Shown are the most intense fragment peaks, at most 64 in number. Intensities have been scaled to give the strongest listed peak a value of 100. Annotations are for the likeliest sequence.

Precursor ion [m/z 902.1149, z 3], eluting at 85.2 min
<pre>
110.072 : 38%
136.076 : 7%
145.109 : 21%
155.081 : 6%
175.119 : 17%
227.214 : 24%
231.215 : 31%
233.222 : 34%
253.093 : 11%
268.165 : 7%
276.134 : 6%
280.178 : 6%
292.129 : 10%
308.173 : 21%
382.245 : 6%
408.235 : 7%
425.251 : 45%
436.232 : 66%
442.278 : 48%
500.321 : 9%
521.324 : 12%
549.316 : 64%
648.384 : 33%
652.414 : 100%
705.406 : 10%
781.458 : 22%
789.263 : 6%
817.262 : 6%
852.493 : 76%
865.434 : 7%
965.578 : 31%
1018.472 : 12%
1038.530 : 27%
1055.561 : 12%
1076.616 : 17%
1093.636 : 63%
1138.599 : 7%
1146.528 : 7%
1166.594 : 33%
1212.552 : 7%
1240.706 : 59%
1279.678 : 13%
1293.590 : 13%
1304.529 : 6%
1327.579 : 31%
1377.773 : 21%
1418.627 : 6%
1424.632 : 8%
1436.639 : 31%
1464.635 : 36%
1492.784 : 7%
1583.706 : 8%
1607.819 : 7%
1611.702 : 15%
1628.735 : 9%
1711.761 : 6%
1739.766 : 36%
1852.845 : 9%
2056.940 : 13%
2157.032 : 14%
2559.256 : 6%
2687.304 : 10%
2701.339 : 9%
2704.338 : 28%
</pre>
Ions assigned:
ion	m/z
y1	175.119
y4	442.278
y6	652.414
y7	781.458
y8	852.493
y9	965.578
y10	1093.636
y11	1240.706
y12	1377.773
y13	1492.784
y14	1607.819
b1	308.173
b2	436.232
b3	549.316
b4	648.384
b5	705.406
b6	865.434
b9	1212.552
b10	1327.579
b11	1464.635
b12	1611.702
b13	1739.766
b14	1852.845
y4-17	425.251
y10-17	1076.616
a1	280.178
a2	408.235
a3	521.324
a11	1436.639
a12	1583.706
a13	1711.761
parent	2704.338
PG internal	155.081
DH internal	253.093
IPG internal	268.165
FQ internal	276.134
imm(H)	110.072
imm(Y)	136.076
tag ion	145.109
Interpretation: [+144.1021]-YQIVGC[+57.0215]TMDDHFQIAEPIPGIR (confidence 99%)
Modified residues: an iTRAQ 4-plex tag on the N-terminus and carbamidomethylation on C6; Chemical formula: C117[13C]3H186N31[15N]O35S2; Theoretical neutral mass: 2703.3271 Da; Precursor mass error: -1.6 ppm; Matched intensity: 76%; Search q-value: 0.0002

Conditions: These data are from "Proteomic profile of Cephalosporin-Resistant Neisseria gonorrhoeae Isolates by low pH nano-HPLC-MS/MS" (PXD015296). Material from Neisseria gonorrhoeae was analysed. Conditions of this sample: material: cells; medium: GC agar; time: 20 h growth; extract: whole-cell lysate, tryptic peptides; itraq channels: reference strain ATCC 49226 (114) and three cephalosporin-resistant clinical isolates (115, 116, 117). Protease used: trypsin. Measurements were performed with Q Exactive as the instrument.